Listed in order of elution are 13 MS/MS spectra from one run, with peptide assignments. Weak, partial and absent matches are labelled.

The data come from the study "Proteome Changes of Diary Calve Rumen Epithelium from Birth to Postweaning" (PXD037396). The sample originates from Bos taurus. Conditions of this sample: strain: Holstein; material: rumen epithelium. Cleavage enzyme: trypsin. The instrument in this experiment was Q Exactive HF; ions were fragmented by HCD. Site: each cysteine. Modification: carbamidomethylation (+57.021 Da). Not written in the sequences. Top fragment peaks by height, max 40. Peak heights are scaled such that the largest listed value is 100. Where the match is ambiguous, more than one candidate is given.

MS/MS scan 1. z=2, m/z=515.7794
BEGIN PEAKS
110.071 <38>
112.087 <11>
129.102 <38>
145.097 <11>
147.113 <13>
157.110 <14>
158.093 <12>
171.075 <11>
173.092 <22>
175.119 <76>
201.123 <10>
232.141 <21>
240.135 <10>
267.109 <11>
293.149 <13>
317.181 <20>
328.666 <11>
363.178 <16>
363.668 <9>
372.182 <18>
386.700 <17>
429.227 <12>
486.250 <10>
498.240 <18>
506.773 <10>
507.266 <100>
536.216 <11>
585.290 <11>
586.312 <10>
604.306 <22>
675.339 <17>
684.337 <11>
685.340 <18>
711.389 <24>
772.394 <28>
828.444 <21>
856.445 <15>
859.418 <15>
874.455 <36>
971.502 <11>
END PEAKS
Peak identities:
175.119: y1 +R
711.389: y7
874.455: y8 +Y
585.290: b5
293.149: b5(2+)
328.666: b6(2+) +A
372.182: b7(2+) +S
856.445: b8 +L
157.110: y1-18
158.093: y1-17
363.178: b7-18(2+)
363.668: b7-17(2+)
828.444: a8
506.773: parent-18(2+)
507.266: parent-17(2+)
201.123: int SL
110.071: immonium H
112.087: immonium R-17
Likeliest peptide: RYGAHASLR, probability 0.99

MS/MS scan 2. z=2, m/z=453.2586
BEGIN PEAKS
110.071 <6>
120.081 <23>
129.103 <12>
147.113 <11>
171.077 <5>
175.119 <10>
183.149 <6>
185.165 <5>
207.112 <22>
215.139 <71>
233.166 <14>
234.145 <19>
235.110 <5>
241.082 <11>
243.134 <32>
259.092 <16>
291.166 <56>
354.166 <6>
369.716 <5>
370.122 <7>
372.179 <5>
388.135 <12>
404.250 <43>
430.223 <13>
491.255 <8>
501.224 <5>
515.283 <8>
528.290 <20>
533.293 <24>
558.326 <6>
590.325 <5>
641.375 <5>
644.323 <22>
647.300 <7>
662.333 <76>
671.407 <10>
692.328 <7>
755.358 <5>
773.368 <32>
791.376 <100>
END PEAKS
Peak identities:
147.113: y1 +K
515.283: b4
129.103: y1-18
Likeliest peptide: KEKEMLK, probability 0.35 or KKEEMLK, probability 0.25 or SFLKPGEK, probability 0.20

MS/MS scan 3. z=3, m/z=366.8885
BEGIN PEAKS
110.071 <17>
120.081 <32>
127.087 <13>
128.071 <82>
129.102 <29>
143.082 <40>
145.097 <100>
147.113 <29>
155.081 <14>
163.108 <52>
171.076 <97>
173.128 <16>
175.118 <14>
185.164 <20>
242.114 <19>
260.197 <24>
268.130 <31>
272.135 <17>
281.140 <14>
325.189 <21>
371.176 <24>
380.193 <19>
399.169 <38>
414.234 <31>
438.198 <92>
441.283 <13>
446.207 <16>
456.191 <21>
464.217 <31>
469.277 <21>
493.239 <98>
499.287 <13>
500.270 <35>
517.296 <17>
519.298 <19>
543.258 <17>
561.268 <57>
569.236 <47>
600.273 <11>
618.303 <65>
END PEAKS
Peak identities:
147.113: y1 +K
260.197: y2 +L
517.296: y4 +QE
469.277: b5
129.102: y1-18
499.287: y4-18
500.270: y4-17
441.283: a5
Likeliest peptide: KVPSGLQELK, probability 0.90

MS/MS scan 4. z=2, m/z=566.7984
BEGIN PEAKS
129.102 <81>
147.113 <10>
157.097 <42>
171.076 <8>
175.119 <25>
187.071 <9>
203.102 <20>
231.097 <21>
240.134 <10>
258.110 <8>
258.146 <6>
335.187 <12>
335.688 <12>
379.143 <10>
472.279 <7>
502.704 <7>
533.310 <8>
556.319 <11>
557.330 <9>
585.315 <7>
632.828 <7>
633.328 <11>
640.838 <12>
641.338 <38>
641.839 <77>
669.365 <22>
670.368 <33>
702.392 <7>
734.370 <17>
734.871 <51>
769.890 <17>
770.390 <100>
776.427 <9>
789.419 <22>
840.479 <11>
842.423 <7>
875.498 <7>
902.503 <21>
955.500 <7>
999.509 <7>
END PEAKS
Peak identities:
175.119: y1 +R
702.392: y6
789.419: y7 +S
902.503: y8 +L
231.097: b2 +TE
203.102: a2
Likeliest peptide: TELSNLQTAR, probability 0.90

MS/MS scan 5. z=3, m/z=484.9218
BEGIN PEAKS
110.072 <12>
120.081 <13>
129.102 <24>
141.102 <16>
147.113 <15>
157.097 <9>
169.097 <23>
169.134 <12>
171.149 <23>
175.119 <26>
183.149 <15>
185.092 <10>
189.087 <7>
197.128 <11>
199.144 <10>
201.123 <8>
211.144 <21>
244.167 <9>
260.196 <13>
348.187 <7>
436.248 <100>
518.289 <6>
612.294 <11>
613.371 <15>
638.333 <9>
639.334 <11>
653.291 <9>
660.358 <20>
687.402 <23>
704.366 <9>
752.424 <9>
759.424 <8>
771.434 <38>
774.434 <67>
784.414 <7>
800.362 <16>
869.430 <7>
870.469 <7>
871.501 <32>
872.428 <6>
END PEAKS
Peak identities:
175.119: y1 +R
518.289: y4 +ETI
704.366: y5 +W
120.081: immonium F
Likeliest peptide: KFTDKEWETIR, probability 0.90

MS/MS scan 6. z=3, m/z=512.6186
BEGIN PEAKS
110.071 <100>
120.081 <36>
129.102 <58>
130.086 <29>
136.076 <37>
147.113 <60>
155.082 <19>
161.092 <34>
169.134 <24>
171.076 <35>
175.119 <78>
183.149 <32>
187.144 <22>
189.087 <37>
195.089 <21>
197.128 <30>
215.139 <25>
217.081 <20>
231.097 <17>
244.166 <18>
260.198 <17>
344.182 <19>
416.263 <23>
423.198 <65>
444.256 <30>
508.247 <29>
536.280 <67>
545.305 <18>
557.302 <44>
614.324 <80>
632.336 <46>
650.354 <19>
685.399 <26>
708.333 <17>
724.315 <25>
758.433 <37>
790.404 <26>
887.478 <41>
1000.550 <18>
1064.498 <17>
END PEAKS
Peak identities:
147.113: y1 +K
758.433: y6
887.478: y7 +E
1000.550: y8 +L
195.089: b2 +HG
423.198: b4 +EV
536.280: b5 +I
129.102: y1-18
130.086: y1-17
110.071: immonium H
Likeliest peptide: HGEVILENIRPMK, probability 0.99

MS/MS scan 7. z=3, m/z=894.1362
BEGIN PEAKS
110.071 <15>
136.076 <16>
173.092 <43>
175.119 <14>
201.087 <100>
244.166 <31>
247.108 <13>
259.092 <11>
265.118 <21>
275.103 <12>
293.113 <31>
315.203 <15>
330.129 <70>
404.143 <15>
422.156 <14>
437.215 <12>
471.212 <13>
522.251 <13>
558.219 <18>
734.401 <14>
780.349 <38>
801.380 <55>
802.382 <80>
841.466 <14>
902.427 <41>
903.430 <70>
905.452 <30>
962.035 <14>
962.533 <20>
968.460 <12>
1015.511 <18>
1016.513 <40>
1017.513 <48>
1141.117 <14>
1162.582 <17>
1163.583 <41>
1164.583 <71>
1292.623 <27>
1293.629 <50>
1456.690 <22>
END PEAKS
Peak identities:
175.119: y1 +R
734.401: y13(2+)
841.466: y15(2+) +LT
962.035: y17(2+) +IQ
1141.117: y21(2+)
1293.629: b14-17
962.533: y17(2+) M+1
Likeliest peptide: GSSPAGSDVIQLTPQEVTVTLRPGDR, probability 0.60

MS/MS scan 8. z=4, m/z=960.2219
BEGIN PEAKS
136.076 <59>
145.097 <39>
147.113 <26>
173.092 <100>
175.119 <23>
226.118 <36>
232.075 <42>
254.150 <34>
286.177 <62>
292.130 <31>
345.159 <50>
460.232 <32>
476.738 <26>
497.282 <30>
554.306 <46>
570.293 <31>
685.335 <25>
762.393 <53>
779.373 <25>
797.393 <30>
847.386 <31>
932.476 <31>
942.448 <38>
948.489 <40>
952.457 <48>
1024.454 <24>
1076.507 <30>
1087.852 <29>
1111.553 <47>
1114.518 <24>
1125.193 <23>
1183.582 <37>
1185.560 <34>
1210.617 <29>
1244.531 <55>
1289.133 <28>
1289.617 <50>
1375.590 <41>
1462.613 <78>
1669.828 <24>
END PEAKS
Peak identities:
147.113: y1 +K
762.393: y6
948.489: y8 +SV
1111.553: y9 +Y
1210.617: y10 +V
1669.828: y15
1289.133: y23(2+)
1087.852: y29(3+)
173.092: b2 +TA
286.177: b3 +I
1076.507: b19-17(2+)
145.097: a2
460.232: int PQPH
136.076: immonium Y
Likeliest peptide: TAIYQPQPHPQPPPYGHCVTDSGVVYSVGMQWLK, probability 0.90

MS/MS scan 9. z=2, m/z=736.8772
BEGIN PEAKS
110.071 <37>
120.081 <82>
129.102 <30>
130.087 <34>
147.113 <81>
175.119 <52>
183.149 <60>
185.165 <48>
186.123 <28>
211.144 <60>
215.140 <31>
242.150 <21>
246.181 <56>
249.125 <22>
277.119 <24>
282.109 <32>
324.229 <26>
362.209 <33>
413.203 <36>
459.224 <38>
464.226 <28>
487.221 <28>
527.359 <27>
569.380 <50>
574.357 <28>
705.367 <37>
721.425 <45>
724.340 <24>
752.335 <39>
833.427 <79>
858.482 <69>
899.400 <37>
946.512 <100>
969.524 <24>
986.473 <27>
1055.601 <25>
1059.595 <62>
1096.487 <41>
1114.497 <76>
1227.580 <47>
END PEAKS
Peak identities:
147.113: y1 +K
246.181: y2 +V
574.357: y5 +SQI
721.425: y6 +F
858.482: y7 +H
487.221: b4
752.335: b6 +QH
899.400: b7 +F
1114.497: b9 +SQ
1227.580: b10 +I
129.102: y1-18
130.087: y1-17
969.524: y8-17
1096.487: b9-18
459.224: a4
724.340: a6
242.150: int IQ
110.071: immonium H
120.081: immonium F
Likeliest peptide: (-17.03)-QDFIQHFSQIVK, probability 0.99
Likely also present: DSPLLLQQISAMR (2+), giving y1 175.119, b4 413.203, y4 464.226, y6 705.367, y7 833.427, y8 946.512, y9 1059.595

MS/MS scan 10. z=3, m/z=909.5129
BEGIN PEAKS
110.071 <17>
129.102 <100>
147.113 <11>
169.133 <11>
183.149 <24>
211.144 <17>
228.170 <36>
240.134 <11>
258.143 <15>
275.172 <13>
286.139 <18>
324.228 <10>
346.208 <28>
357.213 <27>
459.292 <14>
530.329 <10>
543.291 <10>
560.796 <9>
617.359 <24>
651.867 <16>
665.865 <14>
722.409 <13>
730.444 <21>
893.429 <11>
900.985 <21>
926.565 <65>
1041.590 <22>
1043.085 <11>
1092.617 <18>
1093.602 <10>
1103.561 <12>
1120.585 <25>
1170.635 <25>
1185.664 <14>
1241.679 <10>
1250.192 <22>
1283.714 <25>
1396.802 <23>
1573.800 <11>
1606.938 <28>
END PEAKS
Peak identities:
147.113: y1 +K
275.172: y2 +Q
346.208: y3 +A
459.292: y4 +I
530.329: y5 +A
617.359: y6 +S
730.444: y7 +L
926.565: y9 +PV
1041.590: y10 +D
1170.635: y11 +E
1283.714: y12 +L
1396.802: y13 +L
1606.938: y15 +PI
1043.085: y19(2+)
1092.617: y20(2+) +V
1185.664: y21(2+) +W
1250.192: y22(2+) +E
228.170: b2 +VK
357.213: b3 +E
543.291: b4 +W
1120.585: b9
560.796: b9(2+)
665.865: b11(2+) +PI
722.409: b12(2+) +L
900.985: b15(2+) +LED
129.102: y1-18
258.143: y2-17
1241.679: y22-17(2+)
211.144: b2-17
1103.561: b9-17
324.228: int PIL
110.071: immonium H
Likeliest peptide: VKEWVNLNHPILLEDPVLSAIAQK, probability 0.99

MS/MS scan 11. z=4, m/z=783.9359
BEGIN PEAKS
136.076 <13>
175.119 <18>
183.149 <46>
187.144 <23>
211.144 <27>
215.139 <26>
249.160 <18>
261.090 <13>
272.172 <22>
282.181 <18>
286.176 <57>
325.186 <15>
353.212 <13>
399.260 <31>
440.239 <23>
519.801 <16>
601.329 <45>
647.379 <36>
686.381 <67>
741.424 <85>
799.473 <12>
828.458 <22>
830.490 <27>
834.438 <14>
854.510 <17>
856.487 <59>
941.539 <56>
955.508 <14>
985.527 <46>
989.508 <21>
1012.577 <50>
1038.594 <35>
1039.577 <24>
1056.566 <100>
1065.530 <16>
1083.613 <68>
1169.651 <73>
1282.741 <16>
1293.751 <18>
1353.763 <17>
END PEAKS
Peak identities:
175.119: y1 +R
601.329: y5
828.458: y7 +NL
941.539: y8 +L
1038.594: y9 +P
519.801: y9(2+)
989.508: b17-18(2+)
136.076: immonium Y
Likeliest peptide: KLHNLSFLYLDHNALESVPLNLPESLR, probability 0.60

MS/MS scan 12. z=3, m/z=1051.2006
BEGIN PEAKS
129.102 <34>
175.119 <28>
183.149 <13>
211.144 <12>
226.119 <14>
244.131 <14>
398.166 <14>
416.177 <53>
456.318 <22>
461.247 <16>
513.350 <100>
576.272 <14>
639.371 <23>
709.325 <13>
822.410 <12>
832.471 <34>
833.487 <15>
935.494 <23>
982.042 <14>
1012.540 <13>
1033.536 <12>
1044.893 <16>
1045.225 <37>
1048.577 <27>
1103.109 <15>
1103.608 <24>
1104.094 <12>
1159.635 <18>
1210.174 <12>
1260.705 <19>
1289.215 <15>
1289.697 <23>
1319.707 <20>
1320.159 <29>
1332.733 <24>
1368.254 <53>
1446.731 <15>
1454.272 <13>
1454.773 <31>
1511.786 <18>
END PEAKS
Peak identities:
1012.540: y9
709.325: b8
822.410: b9 +L
935.494: b10 +L
1048.577: b11 +L
129.102: y1-18
244.131: y2-17
Likeliest peptide: TGGGEHAVLLLPGMLGSGETDFGPQIENLNK, probability 0.60

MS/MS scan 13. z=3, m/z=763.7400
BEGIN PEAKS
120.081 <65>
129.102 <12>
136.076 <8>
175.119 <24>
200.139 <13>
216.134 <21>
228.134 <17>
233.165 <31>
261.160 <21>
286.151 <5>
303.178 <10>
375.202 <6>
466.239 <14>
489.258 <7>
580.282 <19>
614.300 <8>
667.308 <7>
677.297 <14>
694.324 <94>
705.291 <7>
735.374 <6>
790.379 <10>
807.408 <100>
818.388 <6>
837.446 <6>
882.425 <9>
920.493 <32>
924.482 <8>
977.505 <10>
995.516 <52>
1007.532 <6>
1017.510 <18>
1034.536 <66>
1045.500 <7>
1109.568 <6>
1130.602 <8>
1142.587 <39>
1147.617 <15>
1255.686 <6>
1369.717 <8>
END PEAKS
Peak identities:
175.119: y1 +R
303.178: y2 +Q
466.239: y3 +Y
580.282: y4 +N
694.324: y5 +N
807.408: y6 +L
920.493: y7 +L
1034.536: y8 +N
1147.617: y9 +L
261.160: b2 +LF
837.446: b7
924.482: b8 +S
995.516: b9 +A
1142.587: b10 +F
1255.686: b11 +L
1369.717: b12 +N
286.151: y2-17
677.297: y5-17
790.379: y6-17
1017.510: y8-17
1130.602: y9-17
977.505: b9-18
489.258: b9-18(2+)
233.165: a2
200.139: int LN-28
216.134: int SK
228.134: int LN
375.202: int FLN
667.308: int PTYSAF
120.081: immonium F
136.076: immonium Y
Likeliest peptide: LFSKPTYSAFLNLLNNYQR, probability 0.99